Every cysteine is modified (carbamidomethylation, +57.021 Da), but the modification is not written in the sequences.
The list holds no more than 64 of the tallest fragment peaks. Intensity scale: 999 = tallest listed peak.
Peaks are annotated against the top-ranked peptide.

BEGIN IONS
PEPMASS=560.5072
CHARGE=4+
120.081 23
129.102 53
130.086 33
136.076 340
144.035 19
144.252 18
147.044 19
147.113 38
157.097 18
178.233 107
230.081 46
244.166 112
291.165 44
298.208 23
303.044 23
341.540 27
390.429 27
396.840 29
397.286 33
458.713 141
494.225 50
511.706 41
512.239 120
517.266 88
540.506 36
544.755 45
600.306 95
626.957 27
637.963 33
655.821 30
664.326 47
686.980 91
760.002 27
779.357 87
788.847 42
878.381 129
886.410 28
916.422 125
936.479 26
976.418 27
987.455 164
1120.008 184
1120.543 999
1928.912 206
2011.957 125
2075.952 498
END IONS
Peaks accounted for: 147.113 [y1], 291.165 [y3], 517.266 [y5], 664.326 [y6], 779.357 [y7], 916.422 [y8], 458.713 [y8++], 987.455 [y9], 494.225 [y9++], 600.306 [y11++], 1928.912 [y18], 2075.952 [y19], 129.102 [y1-H2O], 130.086 [y1-NH3], 655.821 [y12-NH3++], 2011.957 [y19-CH4SO], 976.418 [b9-CH4SO], 511.706 [b9-H2O++], 1120.008 [prec++], 120.081 [imm F], 136.076 [imm Y]
Possible peptides:
1. YM(ox)DRGEGSQVIAHDFPEGSK, 99%
Mods: oxidation on M2
Calculated monoisotopic mass: 2238.0011 Da
Matched intensity: 54%
Backbone bonds with an ion: 10 of 19
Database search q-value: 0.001
Neutral mass: 2238.000 Da
Residues whose order the peaks leave open: D3-Q9, V10-I11, P16-E17, G18-S19

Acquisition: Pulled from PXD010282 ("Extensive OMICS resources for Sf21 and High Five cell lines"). Species listed for the study: Spodoptera frugiperda and Trichoplusia ni. The sample: strain: High Five; material: cells; extract: tryptic peptides, high pH reversed-phase prefractionated; method: MaxQuant Andromeda peak list, HCD FTMS. The peptides come from proteins digested with trypsin. Fragment m/z values are singly charged equivalents where a charge could be assigned, and as recorded otherwise.